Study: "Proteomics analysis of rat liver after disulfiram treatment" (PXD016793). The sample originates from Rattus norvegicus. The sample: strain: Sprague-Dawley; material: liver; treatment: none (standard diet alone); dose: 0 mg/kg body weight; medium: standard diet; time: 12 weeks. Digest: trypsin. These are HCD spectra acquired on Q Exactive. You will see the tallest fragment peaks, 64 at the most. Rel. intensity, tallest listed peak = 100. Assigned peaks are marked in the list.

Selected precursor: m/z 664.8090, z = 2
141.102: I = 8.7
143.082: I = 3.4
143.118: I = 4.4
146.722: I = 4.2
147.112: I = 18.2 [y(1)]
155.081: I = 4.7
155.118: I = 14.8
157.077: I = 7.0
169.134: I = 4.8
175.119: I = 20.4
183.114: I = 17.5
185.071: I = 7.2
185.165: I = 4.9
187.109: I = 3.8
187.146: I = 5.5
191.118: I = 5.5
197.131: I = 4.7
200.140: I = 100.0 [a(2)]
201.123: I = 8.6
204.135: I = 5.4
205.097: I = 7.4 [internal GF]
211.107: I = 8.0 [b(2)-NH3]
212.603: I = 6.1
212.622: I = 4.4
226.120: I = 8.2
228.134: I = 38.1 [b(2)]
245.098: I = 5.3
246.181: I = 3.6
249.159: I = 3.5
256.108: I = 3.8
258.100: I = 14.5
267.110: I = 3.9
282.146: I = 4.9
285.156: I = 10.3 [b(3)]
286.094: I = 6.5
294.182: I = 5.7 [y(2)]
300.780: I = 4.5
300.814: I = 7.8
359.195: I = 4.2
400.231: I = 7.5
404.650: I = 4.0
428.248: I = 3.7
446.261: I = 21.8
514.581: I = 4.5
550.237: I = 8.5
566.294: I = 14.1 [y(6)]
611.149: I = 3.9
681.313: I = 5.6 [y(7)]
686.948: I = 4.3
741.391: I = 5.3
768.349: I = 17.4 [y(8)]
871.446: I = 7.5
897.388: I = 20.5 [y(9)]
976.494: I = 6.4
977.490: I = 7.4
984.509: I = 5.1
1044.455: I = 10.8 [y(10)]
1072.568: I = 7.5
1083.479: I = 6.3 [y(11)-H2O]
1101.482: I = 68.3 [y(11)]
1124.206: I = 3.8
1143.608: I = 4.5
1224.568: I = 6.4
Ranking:
1) NIGFESDSGGAFK (near certain)
Formula: C58H85N15O21
Matched intensity: 50%
Bonds covered: 8 of 12